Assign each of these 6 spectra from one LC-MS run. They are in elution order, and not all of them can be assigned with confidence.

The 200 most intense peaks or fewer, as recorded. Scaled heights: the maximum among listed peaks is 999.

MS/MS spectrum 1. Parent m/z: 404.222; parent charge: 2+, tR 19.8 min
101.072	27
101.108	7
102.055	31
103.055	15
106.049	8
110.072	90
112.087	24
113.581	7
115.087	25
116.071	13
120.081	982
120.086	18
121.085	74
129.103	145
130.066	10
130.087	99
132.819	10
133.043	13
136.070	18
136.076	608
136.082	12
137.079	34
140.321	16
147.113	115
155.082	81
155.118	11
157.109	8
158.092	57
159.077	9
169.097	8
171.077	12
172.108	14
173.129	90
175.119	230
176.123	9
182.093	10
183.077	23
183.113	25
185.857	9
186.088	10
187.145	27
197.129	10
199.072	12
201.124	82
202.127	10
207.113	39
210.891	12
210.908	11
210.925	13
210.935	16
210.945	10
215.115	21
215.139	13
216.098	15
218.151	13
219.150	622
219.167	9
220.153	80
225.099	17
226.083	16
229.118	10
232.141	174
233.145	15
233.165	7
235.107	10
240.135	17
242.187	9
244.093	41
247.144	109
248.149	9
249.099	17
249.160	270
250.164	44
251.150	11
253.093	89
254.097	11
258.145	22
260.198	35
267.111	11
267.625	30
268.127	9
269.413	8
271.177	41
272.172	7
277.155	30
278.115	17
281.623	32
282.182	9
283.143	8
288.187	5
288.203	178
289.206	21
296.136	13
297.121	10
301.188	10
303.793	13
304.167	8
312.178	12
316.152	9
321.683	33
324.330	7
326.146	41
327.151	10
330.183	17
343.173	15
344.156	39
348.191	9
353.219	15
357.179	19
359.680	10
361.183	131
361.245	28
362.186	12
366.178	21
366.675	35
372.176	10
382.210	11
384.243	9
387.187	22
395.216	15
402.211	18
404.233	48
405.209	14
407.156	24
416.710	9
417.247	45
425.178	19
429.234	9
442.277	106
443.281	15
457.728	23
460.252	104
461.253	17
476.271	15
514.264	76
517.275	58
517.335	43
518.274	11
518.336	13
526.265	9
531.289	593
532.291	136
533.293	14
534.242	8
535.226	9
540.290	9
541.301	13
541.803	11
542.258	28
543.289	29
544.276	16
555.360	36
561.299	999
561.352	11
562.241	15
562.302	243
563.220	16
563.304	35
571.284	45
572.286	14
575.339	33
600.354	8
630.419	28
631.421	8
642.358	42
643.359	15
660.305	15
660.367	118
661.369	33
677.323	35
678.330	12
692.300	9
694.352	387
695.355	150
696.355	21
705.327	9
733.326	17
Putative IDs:
- FVTVEGR - confident, 99%
Elemental formula: C36H58N10O11; Theoretical neutral mass: 806.4287 Da; Neutral mass: 806.429 Da
Peak labels: {"561.299": "y5", "120.081": "immonium F", "219.150": "a2", "562.302": "y5 isotope", "175.119": "y1", "232.141": "y2", "361.183": "y3", "660.367": "y6", "247.144": "b2", "460.252": "y4", "173.129": "int(VT-CO)", "201.124": "int(VT)", "220.153": "a2 isotope", "121.085": "immonium F isotope", "158.092": "y1-NH3", "642.358": "y6-H2O", "344.156": "y3-NH3", "563.304": "y5 2nd isotope", "321.683": "y6-H2O++", "661.369": "y6 isotope", "102.055": "immonium E", "543.289": "y5-H2O", "183.113": "int(VT-H2O)", "112.087": "immonium R-NH3", "387.187": "int(TVEG)", "215.115": "y2-NH3", "330.183": "b3-H2O", "461.253": "y4 isotope", "544.276": "y5-NH3", "395.216": "prec-H2O++", "343.173": "y3-H2O", "643.359": "y6-H2O isotope", "233.145": "y2 isotope", "362.186": "y3 isotope", "229.118": "int(VE)", "202.127": "int(VT) isotope", "429.234": "int(VTVE)", "248.149": "b2 isotope", "176.123": "y1 isotope", "348.191": "b3", "157.109": "y1-H2O"}

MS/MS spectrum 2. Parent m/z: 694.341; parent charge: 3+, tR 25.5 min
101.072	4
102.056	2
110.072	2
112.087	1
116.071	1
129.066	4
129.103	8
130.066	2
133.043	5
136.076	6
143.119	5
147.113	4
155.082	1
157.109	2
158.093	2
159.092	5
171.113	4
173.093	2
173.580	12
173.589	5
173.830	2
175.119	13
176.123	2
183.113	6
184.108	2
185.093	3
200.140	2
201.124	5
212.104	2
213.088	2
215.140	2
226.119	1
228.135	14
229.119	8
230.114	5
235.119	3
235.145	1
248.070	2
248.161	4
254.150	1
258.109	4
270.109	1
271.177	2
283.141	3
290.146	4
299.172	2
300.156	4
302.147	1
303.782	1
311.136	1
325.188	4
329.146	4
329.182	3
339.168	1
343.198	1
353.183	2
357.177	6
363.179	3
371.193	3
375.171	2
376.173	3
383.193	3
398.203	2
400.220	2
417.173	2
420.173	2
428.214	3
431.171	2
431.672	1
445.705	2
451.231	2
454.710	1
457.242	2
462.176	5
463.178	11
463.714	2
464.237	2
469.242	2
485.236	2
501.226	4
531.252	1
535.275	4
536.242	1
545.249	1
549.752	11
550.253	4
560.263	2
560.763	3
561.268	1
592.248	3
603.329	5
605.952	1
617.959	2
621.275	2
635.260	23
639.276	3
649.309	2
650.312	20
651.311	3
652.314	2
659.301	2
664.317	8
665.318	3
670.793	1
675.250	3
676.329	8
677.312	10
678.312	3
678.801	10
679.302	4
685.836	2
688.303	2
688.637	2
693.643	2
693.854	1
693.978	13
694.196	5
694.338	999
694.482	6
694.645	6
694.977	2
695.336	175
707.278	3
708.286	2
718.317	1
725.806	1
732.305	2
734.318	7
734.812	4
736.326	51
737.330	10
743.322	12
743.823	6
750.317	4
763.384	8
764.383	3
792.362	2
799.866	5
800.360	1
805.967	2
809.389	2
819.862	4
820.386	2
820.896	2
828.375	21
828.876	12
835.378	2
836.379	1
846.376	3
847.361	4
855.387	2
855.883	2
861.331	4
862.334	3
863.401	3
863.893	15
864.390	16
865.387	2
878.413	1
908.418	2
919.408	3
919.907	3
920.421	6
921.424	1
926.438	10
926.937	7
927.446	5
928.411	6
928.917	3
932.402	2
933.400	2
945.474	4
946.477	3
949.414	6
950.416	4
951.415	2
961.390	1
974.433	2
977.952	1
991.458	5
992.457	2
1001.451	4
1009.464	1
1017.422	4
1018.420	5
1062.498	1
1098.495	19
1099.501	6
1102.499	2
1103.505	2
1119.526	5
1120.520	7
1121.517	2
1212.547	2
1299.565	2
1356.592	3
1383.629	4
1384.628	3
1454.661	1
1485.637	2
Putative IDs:
- GATPNGKAPDGSTYVEASETK via the M+1 peak - fairly confident, 85%
- GATPN(deam)GKAPDGSTYVEASETK - doubtful, 5%
Deamidation and a 13C precursor both add about 1 Da.
Elemental formula: C87H138N24O35; Theoretical neutral mass: 2078.9756 Da; Neutral mass: 2080.001 Da (M+1 peak)
Peak labels (top candidate): {"926.438": "y8", "664.317": "y6", "129.103": "y1-H2O", "763.384": "y7", "136.076": "immonium Y", "927.446": "y8 isotope", "799.866": "b17-H2O++", "230.114": "b3", "101.072": "a2", "147.113": "y1", "1383.629": "y13", "248.161": "y2", "535.275": "y5", "129.066": "b2", "764.383": "y7 isotope", "1384.628": "y13 isotope", "651.311": "y19+++", "665.318": "y6 isotope", "659.301": "b14++", "820.386": "y16++", "102.056": "immonium E", "212.104": "b3-H2O", "908.418": "b19-NH3++", "464.237": "y4", "1454.661": "y14", "116.071": "y2-NH3++"}

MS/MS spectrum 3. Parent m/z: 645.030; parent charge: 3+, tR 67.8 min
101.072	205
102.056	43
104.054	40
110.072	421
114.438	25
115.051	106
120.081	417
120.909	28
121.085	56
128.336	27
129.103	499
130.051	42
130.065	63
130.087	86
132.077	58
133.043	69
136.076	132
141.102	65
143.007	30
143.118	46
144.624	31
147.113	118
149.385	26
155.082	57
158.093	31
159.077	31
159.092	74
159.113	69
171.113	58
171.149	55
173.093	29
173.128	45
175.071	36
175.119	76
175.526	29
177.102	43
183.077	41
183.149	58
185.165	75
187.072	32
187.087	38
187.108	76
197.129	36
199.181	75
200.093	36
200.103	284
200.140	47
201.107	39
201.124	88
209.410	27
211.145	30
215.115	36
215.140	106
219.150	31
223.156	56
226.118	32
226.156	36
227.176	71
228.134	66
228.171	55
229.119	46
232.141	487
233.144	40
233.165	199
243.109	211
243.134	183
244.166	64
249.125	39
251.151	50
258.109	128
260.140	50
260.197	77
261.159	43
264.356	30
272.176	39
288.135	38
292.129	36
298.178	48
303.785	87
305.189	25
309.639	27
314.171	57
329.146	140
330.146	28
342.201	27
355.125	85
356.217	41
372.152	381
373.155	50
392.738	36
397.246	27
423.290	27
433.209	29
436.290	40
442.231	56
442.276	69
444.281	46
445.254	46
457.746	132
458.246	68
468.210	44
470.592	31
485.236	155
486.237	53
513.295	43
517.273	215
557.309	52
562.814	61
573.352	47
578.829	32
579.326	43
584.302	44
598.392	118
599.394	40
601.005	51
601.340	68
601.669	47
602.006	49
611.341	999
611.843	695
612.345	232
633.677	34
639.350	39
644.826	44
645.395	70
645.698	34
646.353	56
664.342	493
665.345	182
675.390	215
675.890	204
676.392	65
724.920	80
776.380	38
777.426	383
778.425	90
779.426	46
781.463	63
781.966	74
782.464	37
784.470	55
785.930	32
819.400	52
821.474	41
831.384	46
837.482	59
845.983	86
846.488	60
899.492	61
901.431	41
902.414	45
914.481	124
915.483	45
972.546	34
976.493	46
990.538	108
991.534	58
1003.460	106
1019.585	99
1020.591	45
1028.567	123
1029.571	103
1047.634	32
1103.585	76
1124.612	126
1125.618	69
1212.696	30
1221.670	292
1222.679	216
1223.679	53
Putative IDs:
- (carb)-AQELVKPPIHLFGIDGR - fairly confident, 85%
Elemental formula: C88H141N25O24; Theoretical neutral mass: 1932.0581 Da; Neutral mass: 1932.068 Da
Peak labels: {"611.341": "y11++", "611.843": "y11++ isotope", "664.342": "y6", "232.141": "y2", "110.072": "immonium H", "120.081": "immonium F", "777.426": "y7", "372.152": "b3", "1221.670": "y11", "612.345": "y11++ 2nd isotope", "1222.679": "y11 isotope", "517.273": "y5", "675.390": "y12++", "243.109": "b2", "101.072": "immonium Q", "675.890": "y12++ isotope", "233.165": "int(LF-CO)", "243.134": "int(EL)", "665.345": "y6 isotope", "485.236": "b4", "457.746": "y8++", "258.109": "int(QE)", "1124.612": "y10", "914.481": "y8", "115.051": "b1", "215.140": "int(EL-CO)", "1019.585": "b9", "778.425": "y7 isotope", "201.124": "int(ID-CO)", "845.983": "y15++", "355.125": "b3-NH3", "724.920": "y13++", "175.119": "y1", "781.966": "y14++ isotope", "1125.618": "y10 isotope", "458.246": "y8++ isotope", "676.392": "y12++ 2nd isotope", "781.463": "y14++", "562.814": "y10++", "846.488": "y15++ isotope", "837.482": "y15-NH3++", "171.113": "int(GI)", "183.149": "int(PI-CO)", "121.085": "immonium F isotope", "223.156": "int(IH-CO)", "228.171": "int(VK)", "1223.679": "y11 2nd isotope", "486.237": "b4 isotope", "251.151": "int(IH)", "373.155": "b3 isotope", "445.254": "int(PPIH)", "229.119": "int(ID)", "779.426": "y7 2nd isotope", "143.118": "int(GI-CO)", "1020.591": "b9 isotope", "915.483": "y8 isotope", "468.210": "b4-NH3", "584.302": "b5", "102.056": "immonium E", "261.159": "int(LF)", "579.326": "b10++ isotope", "233.144": "y2 isotope", "436.290": "int(KPPI)", "639.350": "prec-NH3+++", "782.464": "y14++ 2nd isotope", "215.115": "a2", "226.156": "int(KP)", "578.829": "b10++", "158.093": "y1-NH3", "211.145": "int(PI)", "433.209": "int(FGID)", "342.201": "int(ELV)"}

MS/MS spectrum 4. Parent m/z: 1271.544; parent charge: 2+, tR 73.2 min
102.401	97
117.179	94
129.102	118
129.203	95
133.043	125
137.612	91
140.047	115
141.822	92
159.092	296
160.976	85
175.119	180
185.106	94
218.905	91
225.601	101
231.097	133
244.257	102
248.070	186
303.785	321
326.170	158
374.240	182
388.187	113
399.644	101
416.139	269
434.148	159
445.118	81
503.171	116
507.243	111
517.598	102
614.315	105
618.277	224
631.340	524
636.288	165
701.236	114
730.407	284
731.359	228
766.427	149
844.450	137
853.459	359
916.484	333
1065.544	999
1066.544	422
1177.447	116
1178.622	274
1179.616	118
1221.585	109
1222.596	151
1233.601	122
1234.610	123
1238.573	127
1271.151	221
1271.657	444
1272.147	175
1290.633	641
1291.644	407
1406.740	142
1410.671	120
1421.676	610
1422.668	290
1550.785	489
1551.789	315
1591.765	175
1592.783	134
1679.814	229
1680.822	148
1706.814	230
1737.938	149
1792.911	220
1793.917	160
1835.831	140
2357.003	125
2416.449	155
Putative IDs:
- C(cam)SWSGEEDGLMGSTEWVQENLK - confident, 99%
Elemental formula: C107H160N28O40S2; Theoretical neutral mass: 2541.0788 Da; Neutral mass: 2541.073 Da; Cleavage: one end was not made by the enzyme
Peak labels: {"1290.633": "y11", "1421.676": "y12", "631.340": "y5", "1291.644": "y11 isotope", "916.484": "y7", "159.092": "immonium W", "1422.668": "y12 isotope", "730.407": "y6", "416.139": "b3-H2O", "1706.814": "y15", "248.070": "b2", "374.240": "y3", "1591.765": "y14", "434.148": "b3", "1835.831": "y16", "133.043": "a1", "1234.610": "y10 isotope", "1233.601": "y10", "129.102": "y1-H2O", "503.171": "b4-H2O", "614.315": "y5-NH3"}

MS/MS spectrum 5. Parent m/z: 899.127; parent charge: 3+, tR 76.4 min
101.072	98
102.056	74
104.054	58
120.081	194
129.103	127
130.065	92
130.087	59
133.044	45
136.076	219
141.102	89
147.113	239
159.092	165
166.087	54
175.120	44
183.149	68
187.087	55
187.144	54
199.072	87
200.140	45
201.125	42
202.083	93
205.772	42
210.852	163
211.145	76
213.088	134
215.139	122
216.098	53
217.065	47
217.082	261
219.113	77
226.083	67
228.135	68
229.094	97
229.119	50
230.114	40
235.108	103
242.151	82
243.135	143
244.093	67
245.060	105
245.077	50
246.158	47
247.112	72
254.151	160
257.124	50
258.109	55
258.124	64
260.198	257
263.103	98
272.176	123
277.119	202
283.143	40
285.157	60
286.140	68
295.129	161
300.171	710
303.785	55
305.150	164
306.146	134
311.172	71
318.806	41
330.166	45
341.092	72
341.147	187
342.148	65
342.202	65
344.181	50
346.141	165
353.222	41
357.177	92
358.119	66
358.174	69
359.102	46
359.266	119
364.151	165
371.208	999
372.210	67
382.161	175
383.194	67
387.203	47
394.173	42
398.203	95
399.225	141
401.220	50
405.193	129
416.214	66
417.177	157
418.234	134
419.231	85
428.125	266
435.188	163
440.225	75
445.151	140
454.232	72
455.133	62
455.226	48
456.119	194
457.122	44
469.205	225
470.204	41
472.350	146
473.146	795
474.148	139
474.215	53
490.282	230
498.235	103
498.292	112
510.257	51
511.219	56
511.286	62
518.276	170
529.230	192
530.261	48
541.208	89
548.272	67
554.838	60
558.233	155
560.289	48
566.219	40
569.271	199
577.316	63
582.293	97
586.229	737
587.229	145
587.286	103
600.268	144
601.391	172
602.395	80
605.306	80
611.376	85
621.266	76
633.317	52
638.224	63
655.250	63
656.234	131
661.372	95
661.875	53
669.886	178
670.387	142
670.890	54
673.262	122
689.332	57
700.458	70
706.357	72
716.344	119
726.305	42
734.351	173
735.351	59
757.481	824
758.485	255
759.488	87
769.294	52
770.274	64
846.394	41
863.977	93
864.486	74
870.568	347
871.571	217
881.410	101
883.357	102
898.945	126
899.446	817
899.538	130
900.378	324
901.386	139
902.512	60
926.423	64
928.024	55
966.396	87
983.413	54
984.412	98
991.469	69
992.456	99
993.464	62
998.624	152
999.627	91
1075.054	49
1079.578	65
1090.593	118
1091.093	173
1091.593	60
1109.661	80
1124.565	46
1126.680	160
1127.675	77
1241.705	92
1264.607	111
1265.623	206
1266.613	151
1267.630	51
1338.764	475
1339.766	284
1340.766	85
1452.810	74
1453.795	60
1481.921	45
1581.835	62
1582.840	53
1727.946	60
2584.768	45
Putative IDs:
- C(pyrocam)TNNLTNLTLDNPDQQIGVELVIK - leaning, 75%
Neutral mass: 2694.359 Da
Peak labels: {"757.481": "y7", "473.146": "b4", "586.229": "b5", "1338.764": "y12", "870.568": "y8", "1339.766": "y12 isotope", "260.198": "y2", "758.485": "y7 isotope", "147.113": "y1", "469.205": "int(PDQQ)", "871.571": "y8 isotope", "456.119": "b4-NH3", "341.147": "int(PDQ)", "669.886": "y12++", "601.391": "y5", "1126.680": "y10", "558.233": "a5", "998.624": "y9", "472.350": "y4", "587.229": "b5 isotope", "670.387": "y12++ isotope", "399.225": "int(IGVE)", "445.151": "a4", "474.148": "b4 isotope", "129.103": "y1-H2O", "359.266": "y3", "245.060": "b2", "101.072": "immonium Q", "582.293": "int(PDQQI)", "661.372": "y12-NH3++", "1241.705": "y11", "999.627": "y9 isotope", "759.488": "y7 2nd isotope", "1340.766": "y12 2nd isotope", "1109.661": "y10-NH3", "602.395": "y5 isotope", "1127.675": "y10 isotope", "1452.810": "y13", "102.056": "immonium E", "341.092": "b3-H2O", "700.458": "y6", "286.140": "int(GVE)", "342.202": "int(VEL)", "342.148": "int(PDQ) isotope", "455.133": "b4-H2O", "554.838": "y10-H2O++", "130.087": "y1-NH3", "670.890": "y12++ 2nd isotope", "661.875": "y12-NH3++ isotope", "217.065": "a2", "359.102": "b3", "330.166": "int(TLD)", "457.122": "b4-NH3 isotope", "470.204": "int(PDQQ) isotope"}

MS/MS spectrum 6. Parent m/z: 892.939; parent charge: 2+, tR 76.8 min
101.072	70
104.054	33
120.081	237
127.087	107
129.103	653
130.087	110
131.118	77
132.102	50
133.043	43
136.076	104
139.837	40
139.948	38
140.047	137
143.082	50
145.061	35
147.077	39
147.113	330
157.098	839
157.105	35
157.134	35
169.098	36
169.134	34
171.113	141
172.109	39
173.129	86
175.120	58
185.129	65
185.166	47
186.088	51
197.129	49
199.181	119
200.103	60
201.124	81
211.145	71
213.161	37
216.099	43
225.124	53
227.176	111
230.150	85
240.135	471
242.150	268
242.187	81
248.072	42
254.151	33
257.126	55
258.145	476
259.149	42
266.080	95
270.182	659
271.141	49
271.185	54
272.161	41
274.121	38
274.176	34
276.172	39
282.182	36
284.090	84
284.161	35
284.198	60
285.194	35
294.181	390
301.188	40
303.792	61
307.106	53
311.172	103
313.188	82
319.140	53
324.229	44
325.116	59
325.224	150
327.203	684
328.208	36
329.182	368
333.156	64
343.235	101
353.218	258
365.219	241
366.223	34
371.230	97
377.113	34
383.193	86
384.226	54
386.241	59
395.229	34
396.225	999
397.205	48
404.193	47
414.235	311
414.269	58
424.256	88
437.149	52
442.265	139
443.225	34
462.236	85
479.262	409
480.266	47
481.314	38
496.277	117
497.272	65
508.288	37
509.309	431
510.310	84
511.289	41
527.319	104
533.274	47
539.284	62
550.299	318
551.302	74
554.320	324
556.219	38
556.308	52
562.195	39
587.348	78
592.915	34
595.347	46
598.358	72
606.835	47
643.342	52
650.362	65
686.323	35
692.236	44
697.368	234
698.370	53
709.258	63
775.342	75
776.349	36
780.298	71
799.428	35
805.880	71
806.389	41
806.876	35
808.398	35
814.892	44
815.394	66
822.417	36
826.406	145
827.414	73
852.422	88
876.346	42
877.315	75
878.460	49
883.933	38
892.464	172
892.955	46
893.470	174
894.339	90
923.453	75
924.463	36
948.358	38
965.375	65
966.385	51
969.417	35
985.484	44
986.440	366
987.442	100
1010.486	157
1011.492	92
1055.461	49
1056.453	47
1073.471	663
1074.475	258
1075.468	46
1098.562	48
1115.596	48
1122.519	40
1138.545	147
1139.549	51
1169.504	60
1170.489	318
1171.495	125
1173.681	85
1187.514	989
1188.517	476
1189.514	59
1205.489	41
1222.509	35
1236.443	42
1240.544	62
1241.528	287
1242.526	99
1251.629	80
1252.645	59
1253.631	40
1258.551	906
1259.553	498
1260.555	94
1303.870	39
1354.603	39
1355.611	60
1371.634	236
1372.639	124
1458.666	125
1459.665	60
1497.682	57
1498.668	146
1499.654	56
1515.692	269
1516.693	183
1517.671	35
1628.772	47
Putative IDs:
- (carb)-IIGSLANSC(cam)EFANAFK - fairly confident, 90%
Elemental formula: C78H121N21O25S; Theoretical neutral mass: 1783.8563 Da; Neutral mass: 1783.863 Da
Peak labels: {"396.225": "b4-H2O", "1187.514": "y10", "1258.551": "y11", "157.098": "b1", "327.203": "b3", "1073.471": "y9", "270.182": "b2", "129.103": "a1", "1259.553": "y11 isotope", "1188.517": "y10 isotope", "258.145": "int(IGS)", "240.135": "int(IGS-H2O)", "509.309": "b5-H2O", "479.262": "y4", "294.181": "y2", "329.182": "int(GSLA)", "986.440": "y8", "147.113": "y1", "550.299": "y5", "1170.489": "y10-NH3", "414.235": "b4", "1241.528": "y11-NH3", "1515.692": "y14", "1074.475": "y9 isotope", "365.219": "y3", "120.081": "immonium F", "1371.634": "y12", "697.368": "y6", "1516.693": "y14 isotope", "1498.668": "y14-NH3", "826.406": "y7", "171.113": "int(IG)", "1171.495": "y10-NH3 isotope", "1458.666": "y13", "1372.639": "y12 isotope", "130.087": "y1-NH3", "527.319": "b5", "987.442": "y8 isotope", "1242.526": "y11-NH3 isotope", "371.230": "int(IGSL)", "1260.555": "y11 2nd isotope", "173.129": "int(SL-CO)", "462.236": "y4-NH3", "510.310": "b5-H2O isotope", "201.124": "int(SL)", "242.187": "a2", "551.302": "y5 isotope", "827.414": "y7 isotope", "598.358": "b6", "805.880": "y15-H2O++", "815.394": "y15++ isotope", "185.129": "int(LA)", "333.156": "int(FAN)", "1240.544": "y11-H2O", "1355.611": "y12-NH3 isotope", "1169.504": "y10-H2O", "1459.665": "y13 isotope", "386.241": "a4", "1189.514": "y10 2nd isotope", "1497.682": "y14-H2O", "257.126": "int(ANA)", "271.185": "b2 isotope", "698.370": "y6 isotope", "437.149": "int(C(cam)EF)", "186.088": "int(AN)", "1055.461": "y9-H2O", "533.274": "y5-NH3", "404.193": "int(FANA)", "480.266": "y4 isotope", "1628.772": "y15", "814.892": "y15++", "133.043": "immonium C(cam)", "259.149": "int(IGS) isotope", "248.072": "int(SC(cam))", "806.389": "y15-H2O++ isotope", "272.161": "int(SLA)", "276.172": "y2-H2O", "1354.603": "y12-NH3", "883.933": "prec-H2O++", "328.208": "b3 isotope", "157.134": "int(LA-CO)", "808.398": "y7-H2O", "969.417": "y8-NH3", "145.061": "int(GS)", "799.428": "b8", "686.323": "y12++", "366.223": "y3 isotope", "377.113": "int(SC(cam)E)", "254.151": "int(SLA-H2O)"}

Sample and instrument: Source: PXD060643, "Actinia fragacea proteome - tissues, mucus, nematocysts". Biological source: Actinia fragacea. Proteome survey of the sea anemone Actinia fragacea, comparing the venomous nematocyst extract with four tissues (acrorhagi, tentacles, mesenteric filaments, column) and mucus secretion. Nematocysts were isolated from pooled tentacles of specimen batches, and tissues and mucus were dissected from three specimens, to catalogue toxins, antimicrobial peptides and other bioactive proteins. Recorded for this sample: extract: SDT buffer protein extract, trypsin digest. Enzymatic digestion was performed using trypsin. Tandem mass spectra were obtained on Q Exactive HF by means of HCD fragmentation.